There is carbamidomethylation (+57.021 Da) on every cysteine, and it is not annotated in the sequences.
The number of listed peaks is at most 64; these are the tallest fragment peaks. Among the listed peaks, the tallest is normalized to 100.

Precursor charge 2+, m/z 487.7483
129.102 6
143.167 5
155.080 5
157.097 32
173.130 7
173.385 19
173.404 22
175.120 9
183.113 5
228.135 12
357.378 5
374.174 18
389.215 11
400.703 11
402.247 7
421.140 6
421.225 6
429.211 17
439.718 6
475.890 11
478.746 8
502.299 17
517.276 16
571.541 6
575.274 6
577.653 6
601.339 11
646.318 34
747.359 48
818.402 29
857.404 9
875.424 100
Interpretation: VGATEDNLR (secure)
Modifications: none | Molecular formula: C39H67N13O16 | Error: -0.8 ppm | Intensity explained: 65% | Protein's organism: Ferrimicrobium acidiphilum | Measured neutral mass: 973.482 Da
What each peak is:
175.120 y1
402.247 y3
517.276 y4
646.318 y5
747.359 y6
818.402 y7
875.424 y8
157.097 b2
228.135 b3
400.703 y7-H2O++
429.211 y8-H2O++
129.102 a2
478.746 prec-H2O++

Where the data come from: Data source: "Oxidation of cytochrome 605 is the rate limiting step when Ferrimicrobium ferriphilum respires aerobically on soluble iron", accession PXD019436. Species of origin: Ferrimicrobium acidiphilum DSM 19497. The proteins had been digested by trypsin. How were the spectra acquired? On Orbitrap Fusion, using HCD.